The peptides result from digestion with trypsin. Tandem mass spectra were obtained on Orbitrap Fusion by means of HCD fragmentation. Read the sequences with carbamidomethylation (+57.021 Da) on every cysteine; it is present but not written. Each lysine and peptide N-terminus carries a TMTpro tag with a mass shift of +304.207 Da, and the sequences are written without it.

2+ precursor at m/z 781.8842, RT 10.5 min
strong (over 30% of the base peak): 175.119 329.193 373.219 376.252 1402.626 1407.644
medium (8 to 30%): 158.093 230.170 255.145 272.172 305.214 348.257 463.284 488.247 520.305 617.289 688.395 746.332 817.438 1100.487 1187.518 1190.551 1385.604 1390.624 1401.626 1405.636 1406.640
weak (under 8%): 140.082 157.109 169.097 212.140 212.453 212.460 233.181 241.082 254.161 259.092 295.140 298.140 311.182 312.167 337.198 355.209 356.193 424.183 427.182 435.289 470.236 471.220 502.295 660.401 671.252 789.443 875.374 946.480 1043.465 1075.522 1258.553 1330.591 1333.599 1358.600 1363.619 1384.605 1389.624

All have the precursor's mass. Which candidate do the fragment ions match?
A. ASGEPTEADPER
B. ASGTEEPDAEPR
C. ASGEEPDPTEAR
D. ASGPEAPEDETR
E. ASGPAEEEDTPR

Result: E, ASGPAEEEDTPR.

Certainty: 99%
Assignments:
- 175.12: y1
- 272.17: y2
- 373.22: y3
- 488.25: y4
- 617.29: y5
- 746.33: y6
- 875.37: y7
- 1043.47: y9
- 1100.49: y10
- 1187.52: y11
- 376.25: b1
- 463.28: b2
- 520.31: b3
- 688.40: b5
- 817.44: b6
- 946.48: b7
- 1075.52: b8
- 1190.55: b9
- 157.11: y1-H2O
- 158.09: y1-NH3
- 254.16: y2-H2O
- 255.15: y2-NH3
- 355.21: y3-H2O
- 356.19: y3-NH3
- 470.24: y4-H2O
- 471.22: y4-NH3
- 502.30: b3-H2O
- 348.26: a1
- 435.29: a2
- 660.40: a5
- 789.44: a6
- 169.10: internal PA
- 241.08: internal EE-H2O
- 259.09: internal EE
- 298.14: internal PAE
- 427.18: internal PAEE
- 671.25: internal PAEEED
- 305.21: tag ion